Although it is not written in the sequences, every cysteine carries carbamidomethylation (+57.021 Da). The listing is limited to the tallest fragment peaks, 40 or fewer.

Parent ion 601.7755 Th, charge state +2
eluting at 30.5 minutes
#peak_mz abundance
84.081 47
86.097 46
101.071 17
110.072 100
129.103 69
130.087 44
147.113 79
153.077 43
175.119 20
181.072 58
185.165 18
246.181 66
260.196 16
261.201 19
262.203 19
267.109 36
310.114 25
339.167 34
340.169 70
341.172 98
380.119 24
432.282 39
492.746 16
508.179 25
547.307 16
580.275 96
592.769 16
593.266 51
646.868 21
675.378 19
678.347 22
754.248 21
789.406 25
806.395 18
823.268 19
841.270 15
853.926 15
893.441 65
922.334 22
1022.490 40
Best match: [+43.0058]-HESQMDSVVK, probability 99%
Modified residues: carbamylation on the N-terminus | Matched intensity: 57% | Bonds covered: 7 of 9 | Taxon: Homo sapiens | Order not fixed by the main ion series: S3-Q4, S7-V8
Interpreted peaks:
| m/z | ion |
|---|---|
| 84.08 | immonium K-NH3 |
| 101.07 | immonium Q |
| 110.07 | immonium H |
| 129.10 | y1-H2O |
| 130.09 | y1-NH3 |
| 147.11 | y1 |
| 153.08 | a1 |
| 181.07 | b1 |
| 246.18 | y2 |
| 310.11 | b2 |
| 432.28 | y4 |
| 508.18 | b4-NH3 |
| 547.31 | y5 |
| 592.77 | precursor-H2O 2+ |
| 593.27 | precursor-NH3 2+ |
| 678.35 | y6 |
| 754.25 | b6-NH3 |
| 841.27 | b7-NH3 |
| 893.44 | y8 |
| 1022.49 | y9 |

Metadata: In terms of species, the sample is from Homo sapiens. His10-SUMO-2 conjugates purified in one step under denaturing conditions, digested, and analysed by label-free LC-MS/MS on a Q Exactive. Recorded for this sample: strain: U2OS; treatment: hydroxyurea; time: 2 h; extract: His10-SUMO-2 conjugate purification (denaturing). Proteins were cut into peptides with trypsin. MS2 fragmentation method: HCD.